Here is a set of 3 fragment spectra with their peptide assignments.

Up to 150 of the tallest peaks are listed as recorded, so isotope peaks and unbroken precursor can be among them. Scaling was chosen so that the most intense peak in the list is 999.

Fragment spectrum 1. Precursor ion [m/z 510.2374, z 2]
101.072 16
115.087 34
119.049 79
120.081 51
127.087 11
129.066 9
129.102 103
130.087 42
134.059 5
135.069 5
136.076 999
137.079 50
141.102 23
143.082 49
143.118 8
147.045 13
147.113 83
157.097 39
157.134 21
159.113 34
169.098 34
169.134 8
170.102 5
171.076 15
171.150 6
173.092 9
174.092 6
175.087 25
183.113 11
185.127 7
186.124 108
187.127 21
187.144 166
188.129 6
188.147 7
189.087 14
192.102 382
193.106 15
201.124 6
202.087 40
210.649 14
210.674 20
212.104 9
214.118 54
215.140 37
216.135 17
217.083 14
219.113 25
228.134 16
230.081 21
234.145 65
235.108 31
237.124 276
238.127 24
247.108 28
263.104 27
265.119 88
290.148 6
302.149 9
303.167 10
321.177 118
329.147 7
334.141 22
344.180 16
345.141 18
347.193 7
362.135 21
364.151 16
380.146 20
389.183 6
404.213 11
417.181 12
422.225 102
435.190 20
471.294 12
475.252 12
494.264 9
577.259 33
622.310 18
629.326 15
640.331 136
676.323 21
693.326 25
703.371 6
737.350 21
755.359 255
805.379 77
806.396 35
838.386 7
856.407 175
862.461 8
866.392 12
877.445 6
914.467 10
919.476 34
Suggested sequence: YTDFATSSK
Reliability: firm
Not ruled out: none in contention
What each peak is:
y1	147.113
y2	234.145
y3	321.177
y4	422.225
y6	640.331
y7	755.359
y8	856.407
b2	265.119
b3	380.146
y1-H2O	129.102
y1-NH3	130.087
y2-H2O	216.135
y3-H2O	303.167
y4-H2O	404.213
y5-H2O	475.252
y7-H2O	737.350
b2-H2O	247.108
b3-H2O	362.135
a2	237.124
internal-TS-H2O	171.076
internal-AT	173.092
internal-TS	189.087
internal-TD	217.083
internal-FA	219.113
internal-DF-CO	235.108
internal-DF	263.104
internal-DFA	334.141
internal-TDF	364.151
internal-TDFA	435.190
Imm-F	120.081
Imm-Y	136.076
Imm-Y+i	137.079
a2+i	238.127

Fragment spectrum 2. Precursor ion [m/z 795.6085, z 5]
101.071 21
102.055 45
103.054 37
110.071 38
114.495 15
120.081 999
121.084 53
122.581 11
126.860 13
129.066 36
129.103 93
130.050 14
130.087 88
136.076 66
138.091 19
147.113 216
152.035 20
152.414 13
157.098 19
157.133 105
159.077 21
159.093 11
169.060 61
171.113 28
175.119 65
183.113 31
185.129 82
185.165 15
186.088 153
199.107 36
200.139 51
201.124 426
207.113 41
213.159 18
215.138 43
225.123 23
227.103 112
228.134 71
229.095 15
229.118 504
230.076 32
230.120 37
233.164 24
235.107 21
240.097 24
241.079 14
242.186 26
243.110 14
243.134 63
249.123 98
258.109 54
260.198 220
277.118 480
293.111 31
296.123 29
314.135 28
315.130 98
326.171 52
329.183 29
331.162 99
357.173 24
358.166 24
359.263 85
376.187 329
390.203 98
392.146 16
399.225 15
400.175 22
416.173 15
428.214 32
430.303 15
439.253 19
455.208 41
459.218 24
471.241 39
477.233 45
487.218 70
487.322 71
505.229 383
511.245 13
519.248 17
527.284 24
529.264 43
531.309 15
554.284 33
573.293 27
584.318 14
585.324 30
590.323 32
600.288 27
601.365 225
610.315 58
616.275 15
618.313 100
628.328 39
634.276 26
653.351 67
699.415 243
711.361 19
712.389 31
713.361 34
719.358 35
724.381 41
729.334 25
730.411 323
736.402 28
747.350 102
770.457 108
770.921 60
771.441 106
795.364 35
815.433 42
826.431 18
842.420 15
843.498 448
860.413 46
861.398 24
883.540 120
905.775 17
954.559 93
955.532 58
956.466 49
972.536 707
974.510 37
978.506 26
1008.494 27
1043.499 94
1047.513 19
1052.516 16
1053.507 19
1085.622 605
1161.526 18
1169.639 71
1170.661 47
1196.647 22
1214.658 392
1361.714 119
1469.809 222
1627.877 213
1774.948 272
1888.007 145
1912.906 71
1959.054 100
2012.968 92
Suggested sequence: GQELTVQEASPESFEGVNIALFSAGGSVSQALAPEAVKR
Reliability: firm
Not ruled out: none in contention
What each peak is:
y1	175.119
y6	699.415
y7	770.457
y8	883.540
y9	954.559
y15	1469.809
y16^2	770.921
y17	1627.877
y18	1774.948
y19	1888.007
y20	1959.054
b2	186.088
b3	315.130
b4	428.214
b5	529.264
b6	628.328
b9	956.466
b10	1043.499
b2-NH3	169.060
b5-H2O	511.245
b6-H2O	610.315
internal-SPE-H2O	296.123
internal-SPE	314.135
internal-TVQ	329.183
internal-GSVS	331.162
Imm-Q	101.071
Imm-E	102.055
Imm-F	120.081
Imm-F+i	121.084

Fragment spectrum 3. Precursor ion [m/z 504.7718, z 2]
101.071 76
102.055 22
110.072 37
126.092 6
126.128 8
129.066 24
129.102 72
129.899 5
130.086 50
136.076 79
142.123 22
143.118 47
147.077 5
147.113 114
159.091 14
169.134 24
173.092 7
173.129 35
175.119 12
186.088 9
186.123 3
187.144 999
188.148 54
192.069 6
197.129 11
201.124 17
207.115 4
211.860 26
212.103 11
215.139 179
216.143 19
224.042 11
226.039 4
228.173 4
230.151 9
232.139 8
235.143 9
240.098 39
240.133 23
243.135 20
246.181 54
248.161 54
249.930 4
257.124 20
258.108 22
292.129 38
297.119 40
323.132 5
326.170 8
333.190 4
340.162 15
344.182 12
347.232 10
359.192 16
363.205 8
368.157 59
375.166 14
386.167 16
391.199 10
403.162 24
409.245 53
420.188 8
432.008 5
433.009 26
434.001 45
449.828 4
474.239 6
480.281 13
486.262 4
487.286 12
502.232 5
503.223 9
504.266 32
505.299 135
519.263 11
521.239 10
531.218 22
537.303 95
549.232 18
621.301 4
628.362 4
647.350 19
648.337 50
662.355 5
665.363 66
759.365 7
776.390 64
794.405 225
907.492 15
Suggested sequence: TLEQGAYVK
Reliability: firm
Not ruled out: none in contention
What each peak is:
y1	147.113
y2	246.181
y3	409.245
y4	480.281
y5	537.303
y6	665.363
y7	794.405
y8	907.492
b2	215.139
b3	344.182
y1-H2O	129.102
y1-NH3	130.086
y2-H2O	228.173
y6-NH3	648.337
y7-H2O	776.390
b2-H2O	197.129
b3-H2O	326.170
a2	187.144
internal-GA	129.066
internal-QG	186.088
internal-EQ-H2O	240.098
internal-LE	243.135
internal-QGA	257.124
internal-EQ	258.108
internal-GAY	292.129
internal-EQGA	386.167
internal-GAYV	391.199
internal-QGAY	420.188
Imm-Q	101.071
Imm-E	102.055
Imm-Y	136.076
a2+i	188.148
b2+i	216.143

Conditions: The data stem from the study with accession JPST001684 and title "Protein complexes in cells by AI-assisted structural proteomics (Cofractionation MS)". Material from Bacillus subtilis subsp. subtilis str. 168 was analysed. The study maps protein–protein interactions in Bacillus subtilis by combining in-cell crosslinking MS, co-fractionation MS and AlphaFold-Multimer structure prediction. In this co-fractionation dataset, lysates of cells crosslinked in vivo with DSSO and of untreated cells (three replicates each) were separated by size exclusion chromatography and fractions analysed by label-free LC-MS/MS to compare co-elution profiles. B. subtilis 168 cells crosslinked in cell with DSSO or untreated, lysed, native size-exclusion co-fractionation, trypsin digestion, C18 cleanup; label-free LC-MS/MS on Q Exactive HF with Ultimate 3000, 90 min gradient; MaxQuant peak lists. Digestion of the proteins employed trypsin.